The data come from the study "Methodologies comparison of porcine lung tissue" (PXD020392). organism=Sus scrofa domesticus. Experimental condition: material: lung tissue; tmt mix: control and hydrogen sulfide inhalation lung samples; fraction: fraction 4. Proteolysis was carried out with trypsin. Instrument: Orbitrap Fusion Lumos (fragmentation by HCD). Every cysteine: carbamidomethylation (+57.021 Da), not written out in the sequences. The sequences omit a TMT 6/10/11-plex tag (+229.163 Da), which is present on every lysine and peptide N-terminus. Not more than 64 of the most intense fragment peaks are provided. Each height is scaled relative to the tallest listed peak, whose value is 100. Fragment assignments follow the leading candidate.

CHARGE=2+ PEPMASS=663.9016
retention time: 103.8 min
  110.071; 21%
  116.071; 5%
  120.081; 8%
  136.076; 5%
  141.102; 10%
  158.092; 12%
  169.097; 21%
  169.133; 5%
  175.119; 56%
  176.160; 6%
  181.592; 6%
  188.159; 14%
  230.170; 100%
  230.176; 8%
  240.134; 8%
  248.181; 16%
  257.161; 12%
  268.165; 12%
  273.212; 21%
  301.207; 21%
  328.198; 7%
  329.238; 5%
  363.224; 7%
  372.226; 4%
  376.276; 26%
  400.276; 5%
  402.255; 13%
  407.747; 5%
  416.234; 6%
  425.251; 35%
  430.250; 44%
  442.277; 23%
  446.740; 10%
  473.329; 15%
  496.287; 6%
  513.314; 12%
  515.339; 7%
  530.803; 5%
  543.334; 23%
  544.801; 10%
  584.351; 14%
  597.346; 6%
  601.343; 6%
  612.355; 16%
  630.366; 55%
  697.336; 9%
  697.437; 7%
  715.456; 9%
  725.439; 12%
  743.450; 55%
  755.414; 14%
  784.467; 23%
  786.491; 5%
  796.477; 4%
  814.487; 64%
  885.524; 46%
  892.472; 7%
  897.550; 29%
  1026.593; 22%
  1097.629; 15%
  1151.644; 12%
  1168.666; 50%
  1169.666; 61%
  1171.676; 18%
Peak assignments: 175.119 (y(1)+), 442.277 (y(4)+), 513.314 (y(5)+), 257.161 (y(5)++), 584.351 (y(6)+), 697.437 (y(7)+), 784.467 (y(8)+), 897.550 (y(9)+), 1026.593 (y(10)+), 301.207 (b(1)+), 430.250 (b(2)+), 543.334 (b(3)+), 630.366 (b(4)+), 743.450 (b(5)+), 814.487 (b(6)+), 885.524 (b(7)+), 158.092 (y(1)-NH3+), 328.198 (y(3)-NH3+), 425.251 (y(4)-NH3+), 496.287 (y(5)-NH3+), 612.355 (b(4)-H2O+), 725.439 (b(5)-H2O+), 796.477 (b(6)-H2O+), 273.212 (a(1)+), 402.255 (a(2)+), 515.339 (a(3)+), 715.456 (a(5)+), 786.491 (a(6)+), 141.102 (int(AP-CO)), 169.097 (int(AP)), 240.134 (int(AAP)), 268.165 (int(PAV)), 230.170 (cleaved tag)
Plausible peptides:
- AELSLAAPAVR (prob. 0.99)
PTMs: only the fixed ones
Chemical formula: C56[13C]4H104N15[15N]O17
Precursor mass error: +1.2 ppm
Backbone bonds with an ion: 8 of 10
Residues whose order the peaks leave open: P8-V10